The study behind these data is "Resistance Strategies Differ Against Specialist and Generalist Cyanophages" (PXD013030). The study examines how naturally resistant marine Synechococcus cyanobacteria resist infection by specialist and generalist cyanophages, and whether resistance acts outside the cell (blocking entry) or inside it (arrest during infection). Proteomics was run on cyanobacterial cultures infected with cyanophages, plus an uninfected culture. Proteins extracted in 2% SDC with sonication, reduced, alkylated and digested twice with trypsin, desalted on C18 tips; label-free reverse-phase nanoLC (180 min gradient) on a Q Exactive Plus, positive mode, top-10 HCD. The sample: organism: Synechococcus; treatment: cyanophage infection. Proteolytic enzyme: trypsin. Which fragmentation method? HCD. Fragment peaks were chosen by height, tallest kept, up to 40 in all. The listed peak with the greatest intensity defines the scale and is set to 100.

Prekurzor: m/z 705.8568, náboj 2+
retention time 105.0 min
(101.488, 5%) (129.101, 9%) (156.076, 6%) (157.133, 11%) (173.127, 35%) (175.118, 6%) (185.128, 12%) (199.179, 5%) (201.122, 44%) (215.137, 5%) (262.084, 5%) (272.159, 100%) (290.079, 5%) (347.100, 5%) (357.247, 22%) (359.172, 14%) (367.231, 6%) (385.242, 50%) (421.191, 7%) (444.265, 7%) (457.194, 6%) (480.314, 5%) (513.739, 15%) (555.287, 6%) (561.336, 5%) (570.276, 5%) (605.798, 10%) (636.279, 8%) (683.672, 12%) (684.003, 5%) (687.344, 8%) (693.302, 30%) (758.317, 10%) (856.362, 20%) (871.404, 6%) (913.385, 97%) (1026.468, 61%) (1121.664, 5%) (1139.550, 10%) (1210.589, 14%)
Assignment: TVAIIGYGSQGHAH
Confidence in the match: 0.99
Chemical formula: C62H95N19O19
Calculated mass: 1409.7052 Da
Precursor error: -4.3 ppm
Bonds covered: 9 of 13
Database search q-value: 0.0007
Peptide ends: one end was not made by the enzyme
Order not fixed by the main ion series: T1-V2, S9-Q10, G11-A13
Fragment annotation: 156.076 y1; 157.133 int. AI-CO; 173.127 a2; 185.128 int. AI; 201.122 b2; 272.159 b3; 357.247 a4; 367.231 b4-H2O; 385.242 b4; 421.191 y4; 457.194 y9^2; 480.314 b5-H2O; 513.739 y10^2; 570.276 y11^2; 605.798 y12^2; 636.279 y6; 693.302 y7; 856.362 y8; 913.385 y9; 1026.468 y10; 1139.550 y11; 1210.589 y12